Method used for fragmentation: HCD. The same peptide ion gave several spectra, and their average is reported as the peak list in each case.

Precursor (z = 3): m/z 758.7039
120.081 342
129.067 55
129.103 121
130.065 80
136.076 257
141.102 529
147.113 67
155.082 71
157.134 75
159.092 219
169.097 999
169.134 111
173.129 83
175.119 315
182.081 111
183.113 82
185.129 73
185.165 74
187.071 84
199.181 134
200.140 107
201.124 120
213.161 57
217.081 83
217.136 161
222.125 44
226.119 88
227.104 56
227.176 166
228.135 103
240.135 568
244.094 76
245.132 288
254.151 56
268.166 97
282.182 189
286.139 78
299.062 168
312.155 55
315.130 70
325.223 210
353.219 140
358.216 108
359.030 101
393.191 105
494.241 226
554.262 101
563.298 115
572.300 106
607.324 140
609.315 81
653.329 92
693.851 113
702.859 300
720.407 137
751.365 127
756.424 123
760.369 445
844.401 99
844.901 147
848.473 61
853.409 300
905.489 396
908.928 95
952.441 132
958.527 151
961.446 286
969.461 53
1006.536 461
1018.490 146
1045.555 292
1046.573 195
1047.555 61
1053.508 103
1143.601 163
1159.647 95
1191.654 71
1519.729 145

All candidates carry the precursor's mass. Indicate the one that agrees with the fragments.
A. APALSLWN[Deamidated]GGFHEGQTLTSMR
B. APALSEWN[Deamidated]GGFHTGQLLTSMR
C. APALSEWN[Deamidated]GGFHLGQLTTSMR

APALSEWN[Deamidated]GGFHTGQLLTSMR, option B.

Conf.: near certain
Fragment annotation: 120.081 [immonium F], 141.102 [a2], 157.134 [int(AL-CO)], 159.092 [immonium W], 169.097 [b2], 173.129 [int(LS-CO)], 175.119 [y1], 183.113 [int(LS-H2O)], 185.129 [int(AL)], 199.181 [int(LL-CO)], 201.124 [int(LS)], 217.081 [int(SE)], 222.125 [b3-H2O], 227.176 [int(LL)], 240.135 [b3], 282.182 [int(PAL)], 325.223 [a4], 353.219 [b4], 393.191 [y3], 494.241 [y4], 563.298 [y10-H2O++], 572.300 [y10++], 607.324 [y5], 693.851 [y13-H2O++], 702.859 [y13++], 720.407 [y6], 751.365 [y14-H2O++], 760.369 [y14++], 844.401 [y15-H2O++], 844.901 [y15-NH3++], 848.473 [y7], 853.409 [y15++], 905.489 [y8], 908.928 [y16-H2O++], 952.441 [y17-H2O++], 961.446 [y17++], 1006.536 [y9], 1053.508 [y19++], 1143.601 [y10], 1519.729 [y14]